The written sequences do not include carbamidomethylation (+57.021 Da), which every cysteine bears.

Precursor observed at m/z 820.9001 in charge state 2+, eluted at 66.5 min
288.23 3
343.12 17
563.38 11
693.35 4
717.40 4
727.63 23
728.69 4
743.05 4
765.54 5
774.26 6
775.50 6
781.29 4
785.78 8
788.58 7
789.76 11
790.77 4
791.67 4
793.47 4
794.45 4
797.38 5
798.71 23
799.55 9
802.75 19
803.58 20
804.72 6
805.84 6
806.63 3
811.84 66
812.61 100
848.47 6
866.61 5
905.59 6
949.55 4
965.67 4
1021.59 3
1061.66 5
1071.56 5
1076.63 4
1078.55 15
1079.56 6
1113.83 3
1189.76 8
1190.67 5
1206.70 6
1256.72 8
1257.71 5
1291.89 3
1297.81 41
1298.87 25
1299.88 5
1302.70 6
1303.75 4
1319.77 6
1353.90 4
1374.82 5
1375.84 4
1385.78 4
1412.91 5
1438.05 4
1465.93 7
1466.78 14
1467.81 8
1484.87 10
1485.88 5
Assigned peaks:
563.38: y4+
793.47: y6+ +TE
1256.72: y10+
1385.78: y11+ +E
1484.87: y12+ +V
743.05: y12++
717.40: b6+
848.47: b7+ +M
949.55: b8+ +T
1078.55: b9+ +E
1206.70: b10+ +Q
1319.77: b11+ +I
1466.78: b12+ +F
1021.59: y8-NH3+
1061.66: b9-NH3+
1302.70: b11-NH3+
811.84: precursor-H2O++
1079.56: b9+ iso1
1257.71: y10+ iso1
1303.75: b11-NH3+ iso1
1467.81: b12+ iso1
1485.88: y12+ iso1
Likeliest peptide: RVESMNMTEQIFR
Certainty: very high
PTMs: none; Monoisotopic mass: 1639.7810 Da; Precursor error: +2.8 ppm; Backbone bonds with an ion: 10 of 12; Protein's organism: Staphylococcus aureus

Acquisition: Sample origin: Staphylococcus aureus subsp. aureus str. Newman. Sample conditions: strain: Newman; material: cells; medium: chemically defined medium without methionine; treatment: methionine addition after methionine deprivation; dose: 10 mM methionine; time: 60 min after methionine addition; method: Orbitrap Elite, label-free. Protein cleavage by trypsin. MS2 fragmentation method: CID. Fragments were measured at unit resolution, so match them within 0.5 m/z.